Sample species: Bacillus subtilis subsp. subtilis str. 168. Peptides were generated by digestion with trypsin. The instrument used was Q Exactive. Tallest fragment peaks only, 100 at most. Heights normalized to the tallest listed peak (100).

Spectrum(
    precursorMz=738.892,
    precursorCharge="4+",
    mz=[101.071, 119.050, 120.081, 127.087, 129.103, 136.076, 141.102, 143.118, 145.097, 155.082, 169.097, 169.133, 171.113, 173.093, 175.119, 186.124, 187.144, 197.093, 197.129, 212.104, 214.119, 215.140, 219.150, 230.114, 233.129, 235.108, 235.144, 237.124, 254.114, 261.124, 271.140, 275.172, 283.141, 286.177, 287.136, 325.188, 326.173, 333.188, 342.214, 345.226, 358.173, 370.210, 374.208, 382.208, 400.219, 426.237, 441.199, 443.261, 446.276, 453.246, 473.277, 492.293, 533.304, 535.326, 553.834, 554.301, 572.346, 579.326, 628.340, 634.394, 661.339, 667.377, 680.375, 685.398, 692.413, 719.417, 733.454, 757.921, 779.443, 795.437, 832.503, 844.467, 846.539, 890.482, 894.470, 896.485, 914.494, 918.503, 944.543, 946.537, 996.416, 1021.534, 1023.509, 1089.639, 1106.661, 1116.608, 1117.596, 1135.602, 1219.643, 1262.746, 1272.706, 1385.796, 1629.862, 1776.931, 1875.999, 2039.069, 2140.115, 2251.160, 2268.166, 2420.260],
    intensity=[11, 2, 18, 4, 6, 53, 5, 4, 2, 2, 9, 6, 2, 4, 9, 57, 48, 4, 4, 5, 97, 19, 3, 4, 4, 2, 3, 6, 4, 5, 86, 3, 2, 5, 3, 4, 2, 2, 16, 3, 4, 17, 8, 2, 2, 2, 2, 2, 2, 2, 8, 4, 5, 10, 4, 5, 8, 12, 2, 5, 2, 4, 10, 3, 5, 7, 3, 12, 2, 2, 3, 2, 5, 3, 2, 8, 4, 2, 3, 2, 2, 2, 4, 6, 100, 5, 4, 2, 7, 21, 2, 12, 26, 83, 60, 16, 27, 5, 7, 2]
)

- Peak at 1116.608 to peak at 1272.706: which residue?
  The difference is 156.098, which corresponds to arginine (R), residue mass 156.101.

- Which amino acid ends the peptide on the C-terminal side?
  The residue is arginine (R).

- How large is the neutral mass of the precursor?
  It is 2951.539 Da, since (m/z − 1.00728) × 4 gives that value.

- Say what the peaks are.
  * 175.119 = y1 +R
* 345.226 = y3 +AV
* 492.293 = y4 +F
* 579.326 = y5 +S
* 692.413 = y6 +L
* 918.503 = y8 +PE
* 1116.608 = y10 +PT
* 1272.706 = y11 +R
* 1385.796 = y12 +L
* 757.921 = y13^2+ +E
* 1629.862 = y14 +D
* 1776.931 = y15 +F
* 1875.999 = y16 +V
* 2039.069 = y17 +Y
* 2140.115 = y18 +T
* 2268.166 = y19 +Q
* 1219.643 = y21^2+ +GI
* 215.140 = b2 +TL
* 286.177 = b3 +A
* 914.494 = b9
* 628.340 = y11-NH3^2+
* 2251.160 = y19-NH3
* 2420.260 = y21-H2O
* 197.129 = b2-H2O
* 554.301 = b6-H2O
* 667.377 = b7-H2O
* 795.437 = b8-H2O
* 896.485 = b9-H2O
* 187.144 = a2
* 143.118 = GI-CO internal
* 145.097 = AT-CO internal
* 155.082 = AT-H2O internal
* 171.113 = GI internal
* 173.093 = AT internal
* 212.104 = TQ-H2O internal
* 230.114 = TQ internal
* 235.108 = SF internal
* 287.136 = TQG internal
* 358.173 = ATQG internal
* 400.219 = TQGI internal
* 101.071 = Q immonium
* 120.081 = F immonium
* 136.076 = Y immonium

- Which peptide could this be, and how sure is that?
  #1 TLATQGIQTYVFDELRPTPELSFAVR - 0.99